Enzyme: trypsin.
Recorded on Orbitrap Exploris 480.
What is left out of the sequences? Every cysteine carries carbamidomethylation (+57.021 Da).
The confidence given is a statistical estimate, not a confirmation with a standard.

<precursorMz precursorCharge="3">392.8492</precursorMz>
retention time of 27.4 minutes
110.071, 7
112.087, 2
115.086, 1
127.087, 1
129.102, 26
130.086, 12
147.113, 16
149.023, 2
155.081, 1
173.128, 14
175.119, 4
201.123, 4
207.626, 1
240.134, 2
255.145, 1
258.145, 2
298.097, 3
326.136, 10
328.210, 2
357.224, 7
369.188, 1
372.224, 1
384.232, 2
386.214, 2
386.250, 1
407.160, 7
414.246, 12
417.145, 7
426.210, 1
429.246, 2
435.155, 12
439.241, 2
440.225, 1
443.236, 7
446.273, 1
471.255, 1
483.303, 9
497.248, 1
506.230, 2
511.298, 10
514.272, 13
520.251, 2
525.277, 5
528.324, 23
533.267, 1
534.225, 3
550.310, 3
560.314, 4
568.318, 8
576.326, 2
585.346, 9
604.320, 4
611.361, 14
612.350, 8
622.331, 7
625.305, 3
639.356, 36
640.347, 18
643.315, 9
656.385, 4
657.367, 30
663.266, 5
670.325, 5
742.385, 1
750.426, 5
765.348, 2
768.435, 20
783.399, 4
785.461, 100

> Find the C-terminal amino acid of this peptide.
Arginine, i.e. R.

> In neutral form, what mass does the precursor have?
Using (m/z − 1.00728) × 3, the mass is 1175.526 Da.

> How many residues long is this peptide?
Residue count: 10.

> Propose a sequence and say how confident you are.
HCHVEAGPNR
Probability: 99%
Other contenders: -

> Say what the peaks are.
  175.119 y1
  386.214 y3
  443.236 y4
  514.272 y5
  643.315 y6
  742.385 y7
  440.225 y8^2
  298.097 b2
  435.155 b3
  534.225 b4
  663.266 b5
  369.188 y3-17
  426.210 y4-17
  497.248 y5-17
  625.305 y6-18
  417.145 b3-18
  407.160 a3
  506.230 a4
  110.071 immonium H
  112.087 immonium R-17

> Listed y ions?
y1, y3, y4, y5, y6, y7 and y8.